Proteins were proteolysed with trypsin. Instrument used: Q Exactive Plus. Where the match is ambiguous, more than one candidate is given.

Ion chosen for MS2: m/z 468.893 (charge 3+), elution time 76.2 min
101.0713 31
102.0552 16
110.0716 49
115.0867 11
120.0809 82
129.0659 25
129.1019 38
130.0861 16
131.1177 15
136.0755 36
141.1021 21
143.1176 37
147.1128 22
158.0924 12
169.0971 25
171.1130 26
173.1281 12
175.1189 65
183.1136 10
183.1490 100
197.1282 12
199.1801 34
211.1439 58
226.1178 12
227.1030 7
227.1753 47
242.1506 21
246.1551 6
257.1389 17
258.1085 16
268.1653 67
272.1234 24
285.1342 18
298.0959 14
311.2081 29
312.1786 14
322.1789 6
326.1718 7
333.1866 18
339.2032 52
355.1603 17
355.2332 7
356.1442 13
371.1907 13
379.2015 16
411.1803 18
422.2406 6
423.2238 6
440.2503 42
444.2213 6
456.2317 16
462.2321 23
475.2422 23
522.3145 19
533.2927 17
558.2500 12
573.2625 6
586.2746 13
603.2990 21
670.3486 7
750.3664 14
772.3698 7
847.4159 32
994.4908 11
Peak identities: Imm-F 120.0809 | y1 175.1189 | Imm-H 110.0716 | Imm-Y 136.0755 | y6 847.4159 | Imm-Q 101.0713 | y3 475.2422 | y4 603.2990 | b3 411.1803 | y5 750.3664 | y2 312.1786 | y4-NH3 586.2746 | b4 558.2500 | y1-NH3 158.0924 | y7 994.4908
Sequence: LC[Carbamidomethyl]HFPFQYHR
Probability: 99%
Elemental formula: C66H89N19O14S
Share of listed intensity explained: 29%
Cleavages seen: 7 of 9
Stretches of unproven order: L1-H3